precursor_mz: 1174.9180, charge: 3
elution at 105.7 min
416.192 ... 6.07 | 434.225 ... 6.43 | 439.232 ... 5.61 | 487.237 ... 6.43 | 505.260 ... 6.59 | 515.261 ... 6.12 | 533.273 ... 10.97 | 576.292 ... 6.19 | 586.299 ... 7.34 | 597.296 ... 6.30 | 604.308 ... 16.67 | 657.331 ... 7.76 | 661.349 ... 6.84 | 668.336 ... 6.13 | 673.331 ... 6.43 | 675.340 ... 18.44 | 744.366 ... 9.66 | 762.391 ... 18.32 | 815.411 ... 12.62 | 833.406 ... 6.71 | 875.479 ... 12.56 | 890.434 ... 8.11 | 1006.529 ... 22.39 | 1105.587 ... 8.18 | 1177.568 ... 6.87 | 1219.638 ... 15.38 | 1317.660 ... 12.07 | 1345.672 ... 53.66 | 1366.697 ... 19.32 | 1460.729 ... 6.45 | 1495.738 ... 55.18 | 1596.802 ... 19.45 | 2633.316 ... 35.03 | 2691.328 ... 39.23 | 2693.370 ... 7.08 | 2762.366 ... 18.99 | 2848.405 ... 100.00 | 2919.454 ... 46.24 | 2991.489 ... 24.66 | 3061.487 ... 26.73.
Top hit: FGVSAAAASAGPAAAAAVVEEQTEFNVMLTEAGEKK [90%]
PTMs: none
Molecular formula: C153H244N40O53S
Theoretical neutral mass: 3521.7348 Da
Precursor error: -0.7 ppm
Intensity explained: 79%
Cleavages seen: 16 of 35
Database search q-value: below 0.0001
Species: Pseudomonas fluorescens
Interpreted peaks:
416.192 ... 6.07 "?" | 434.225 ... 6.43 "?" | 439.232 ... 5.61 "?" | 487.237 ... 6.43 "?" | 505.260 ... 6.59 "?" | 515.261 ... 6.12 "b6-H2O" | 533.273 ... 10.97 "b6" | 576.292 ... 6.19 "?" | 586.299 ... 7.34 "b7-H2O" | 597.296 ... 6.30 "?" | 604.308 ... 16.67 "b7" | 657.331 ... 7.76 "b8-H2O" | 661.349 ... 6.84 "y6" | 668.336 ... 6.13 "?" | 673.331 ... 6.43 "?" | 675.340 ... 18.44 "b8" | 744.366 ... 9.66 "b9-H2O" | 762.391 ... 18.32 "b9" | 815.411 ... 12.62 "b10-H2O" | 833.406 ... 6.71 "b10" | 875.479 ... 12.56 "y8" | 890.434 ... 8.11 "b11" | 1006.529 ... 22.39 "y9" | 1105.587 ... 8.18 "y10" | 1177.568 ... 6.87 "?" | 1219.638 ... 15.38 "y11" | 1317.660 ... 12.07 "?" | 1345.672 ... 53.66 "y26²⁺" | 1366.697 ... 19.32 "y12" | 1460.729 ... 6.45 "?" | 1495.738 ... 55.18 "y13" | 1596.802 ... 19.45 "y14" | 2633.316 ... 35.03 "y25" | 2691.328 ... 39.23 "?" | 2693.370 ... 7.08 "?" | 2762.366 ... 18.99 "?" | 2848.405 ... 100.00 "y28" | 2919.454 ... 46.24 "y29" | 2991.489 ... 24.66 "b31" | 3061.487 ... 26.73 "y31".

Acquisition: Derived from Pseudomonas fluorescens. Conditions of this sample: material: cells; medium: BHI broth; time: 24 h growth; extract: whole-cell lysate, tryptic digest. The digest was prepared with trypsin. Instrument used: TripleTOF 6600.